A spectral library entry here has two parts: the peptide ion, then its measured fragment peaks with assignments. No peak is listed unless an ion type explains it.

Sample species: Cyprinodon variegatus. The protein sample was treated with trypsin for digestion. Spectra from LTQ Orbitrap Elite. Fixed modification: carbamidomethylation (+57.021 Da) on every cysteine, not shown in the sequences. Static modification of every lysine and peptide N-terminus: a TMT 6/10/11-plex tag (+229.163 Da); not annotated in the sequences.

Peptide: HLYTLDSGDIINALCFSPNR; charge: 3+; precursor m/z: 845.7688
1) peak 110.071 36 [immonium H]
2) peak 133.043 65 [immonium C(cam)]
3) peak 136.076 123 [immonium Y]
4) peak 145.060 34 [SG internal]
5) peak 157.097 36 [SP-CO internal]
6) peak 175.072 40 [DS-CO internal]
7) peak 175.119 152 [y1]
8) peak 185.093 53 [SP internal]
9) peak 201.124 44 [LD-CO internal]
10) peak 203.067 56 [DS internal]
11) peak 212.103 37 [PN internal]
12) peak 215.139 48 [TL internal]
13) peak 228.134 31 [IN internal]
14) peak 229.119 49 [LD internal]
15) peak 230.170 283 [cleaved tag]
16) peak 260.088 48 [DSG internal]
17) peak 272.135 46 [y2-NH3]
18) peak 299.171 115 [INA internal]
19) peak 322.191 89 [b3++]
20) peak 330.165 52 [TLD internal]
21) peak 339.235 84 [a1]
22) peak 367.229 424 [b1]
23) peak 369.187 152 [y3-NH3]
24) peak 372.716 127 [b4++]
25) peak 375.115 46 [DSGD internal]
26) peak 386.214 178 [y3]
27) peak 452.318 35 [a2]
28) peak 456.220 33 [y4-NH3]
29) peak 473.246 190 [y4]
30) peak 477.767 33 [b6-H2O++]
31) peak 480.313 507 [b2]
32) peak 620.314 174 [y5]
33) peak 643.376 407 [b3]
34) peak 726.412 399 [b4-H2O]
35) peak 744.423 429 [b4]
36) peak 780.343 263 [y6]
37) peak 893.427 194 [y7]
38) peak 964.461 93 [y8]
39) peak 972.533 438 [b6]
40) peak 1061.477 68 [y9-NH3]
41) peak 1078.508 357 [y9]
42) peak 1191.589 118 [y10]
43) peak 1231.615 999 [b9]
Estimated confidence: near certain, 99%

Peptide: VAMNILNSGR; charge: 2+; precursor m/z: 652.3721
1) peak 104.052 29 [immonium M]
2) peak 158.093 162 [y1-NH3]
3) peak 175.119 234 [y1]
4) peak 215.114 57 [y2-NH3]
5) peak 230.170 999 [cleaved tag]
6) peak 232.141 41 [y2]
7) peak 301.243 220 [a1]
8) peak 302.146 50 [y3-NH3]
9) peak 315.167 21 [LNS internal]
10) peak 317.127 143 [AMN internal]
11) peak 319.173 51 [y3]
12) peak 329.238 170 [b1]
13) peak 359.175 31 [MNI internal]
14) peak 372.280 24 [a2]
15) peak 400.277 166 [b2]
16) peak 416.189 81 [y4-NH3]
17) peak 430.212 63 [AMNI internal]
18) peak 433.216 75 [y4]
19) peak 503.320 22 [a3]
20) peak 529.273 24 [y5-NH3]
21) peak 531.317 197 [b3]
22) peak 546.299 45 [y5]
23) peak 617.365 78 [a4]
24) peak 645.359 548 [b4]
25) peak 659.382 47 [y6]
26) peak 730.445 85 [a5]
27) peak 758.443 225 [b5]
28) peak 773.427 39 [y7]
29) peak 904.465 84 [y8]
30) peak 975.505 310 [y9]
31) peak 1303.734 413 [parent]
Estimated confidence: near certain, 99%

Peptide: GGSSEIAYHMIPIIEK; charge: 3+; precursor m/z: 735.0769
1) peak 110.071 861 [immonium H]
2) peak 136.076 299 [immonium Y]
3) peak 230.170 431 [cleaved tag]
4) peak 376.276 217 [y1]
5) peak 505.321 128 [y2]
6) peak 618.403 256 [y3]
7) peak 647.321 335 [b5]
8) peak 732.411 74 [a6]
9) peak 760.404 320 [b6]
10) peak 828.539 512 [y5]
11) peak 831.440 999 [b7]
12) peak 966.504 102 [a8]
13) peak 994.506 660 [b8]
Estimated confidence: near certain, 99%

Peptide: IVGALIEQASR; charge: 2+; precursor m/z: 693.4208
1) peak 101.071 33 [immonium Q]
2) peak 102.055 28 [immonium E]
3) peak 112.087 30 [immonium R-NH3]
4) peak 158.093 78 [y1-NH3]
5) peak 175.119 230 [y1]
6) peak 228.134 59 [VGA internal]
7) peak 230.170 999 [cleaved tag]
8) peak 242.150 71 [GAL internal]
9) peak 245.124 61 [y2-NH3]
10) peak 262.151 34 [y2]
11) peak 315.260 311 [a1]
12) peak 316.161 41 [y3-NH3]
13) peak 333.188 26 [y3]
14) peak 341.218 121 [VGAL internal]
15) peak 343.254 295 [b1]
16) peak 355.234 38 [GALI internal]
17) peak 371.194 62 [IEQ internal]
18) peak 442.323 117 [b2]
19) peak 444.220 51 [y4-NH3]
20) peak 461.246 185 [y4]
21) peak 499.344 123 [b3]
22) peak 542.383 36 [a4]
23) peak 570.382 365 [b4]
24) peak 590.287 51 [y5]
25) peak 655.469 63 [a5]
26) peak 683.465 425 [b5]
27) peak 703.375 31 [y6]
28) peak 796.551 143 [b6]
29) peak 925.584 90 [b7]
30) peak 944.516 201 [y9]
31) peak 1043.584 380 [y10]
32) peak 1385.832 441 [parent]
Estimated confidence: near certain, 99%

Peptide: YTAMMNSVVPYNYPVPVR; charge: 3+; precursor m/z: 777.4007
1) peak 104.053 89 [immonium M]
2) peak 230.170 505 [cleaved tag]
3) peak 354.214 345 [y3-NH3]
4) peak 371.242 170 [y3]
5) peak 375.167 262 [PYN internal]
6) peak 393.235 150 [b1]
7) peak 494.282 167 [b2]
8) peak 538.231 240 [PYNY internal]
9) peak 565.318 673 [b3]
10) peak 567.361 238 [y5]
11) peak 696.359 611 [b4]
12) peak 827.401 285 [b5]
13) peak 941.442 215 [b6]
14) peak 1007.527 168 [y8]
15) peak 1010.456 147 [b7-H2O]
16) peak 1028.469 150 [b7]
17) peak 1104.583 999 [y9]
Estimated confidence: near certain, 99%